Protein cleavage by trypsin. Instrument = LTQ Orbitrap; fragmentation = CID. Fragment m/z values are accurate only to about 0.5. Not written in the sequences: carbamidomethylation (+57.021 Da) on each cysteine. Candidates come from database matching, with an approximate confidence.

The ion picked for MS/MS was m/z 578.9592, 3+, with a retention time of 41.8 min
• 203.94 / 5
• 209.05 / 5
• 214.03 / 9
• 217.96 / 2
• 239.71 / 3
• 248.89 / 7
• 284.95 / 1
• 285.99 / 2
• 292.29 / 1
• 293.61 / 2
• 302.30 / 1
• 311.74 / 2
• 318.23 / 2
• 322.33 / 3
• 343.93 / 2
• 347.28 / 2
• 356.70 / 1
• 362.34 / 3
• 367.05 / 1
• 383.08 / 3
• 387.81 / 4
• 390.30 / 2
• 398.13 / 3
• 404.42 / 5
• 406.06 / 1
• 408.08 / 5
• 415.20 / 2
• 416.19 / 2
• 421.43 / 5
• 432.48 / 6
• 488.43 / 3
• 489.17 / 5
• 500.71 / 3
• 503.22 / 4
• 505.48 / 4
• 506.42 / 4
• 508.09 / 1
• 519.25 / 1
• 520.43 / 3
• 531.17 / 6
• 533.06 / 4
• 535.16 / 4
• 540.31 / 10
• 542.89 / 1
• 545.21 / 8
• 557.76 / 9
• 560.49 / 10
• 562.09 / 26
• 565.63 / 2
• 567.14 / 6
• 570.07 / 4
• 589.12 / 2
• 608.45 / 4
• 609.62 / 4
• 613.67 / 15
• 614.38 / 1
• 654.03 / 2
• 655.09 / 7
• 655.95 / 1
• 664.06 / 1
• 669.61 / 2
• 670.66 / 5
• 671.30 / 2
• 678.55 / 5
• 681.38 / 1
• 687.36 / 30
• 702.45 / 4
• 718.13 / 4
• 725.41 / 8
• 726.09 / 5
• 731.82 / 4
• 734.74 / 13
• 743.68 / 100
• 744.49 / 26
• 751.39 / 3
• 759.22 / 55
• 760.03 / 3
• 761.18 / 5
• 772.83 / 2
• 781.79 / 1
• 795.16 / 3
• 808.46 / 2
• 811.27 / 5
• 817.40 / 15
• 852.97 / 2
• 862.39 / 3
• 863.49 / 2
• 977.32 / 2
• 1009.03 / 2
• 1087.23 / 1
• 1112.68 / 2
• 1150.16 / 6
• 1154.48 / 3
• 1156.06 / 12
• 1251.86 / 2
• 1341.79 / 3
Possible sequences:
* TM[+15.9949]LFNIHTLEWDAK | 0.99
Monoisotopic mass: 1733.8447 Da
Mass error: +6.4 ppm
Bond coverage: 6 of 13
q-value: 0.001
Measured neutral mass: 1733.856 Da
Stretches of unproven order: N5-H7, T8-D12, A13-K14
What each peak is: 862.39: y7; 613.67: y10++; 687.36: y11++; 743.68: y12++; 817.40: y13++; 362.34: b3; 759.22: b12++; 734.74: y12-H2O++; 863.49: y7 isotope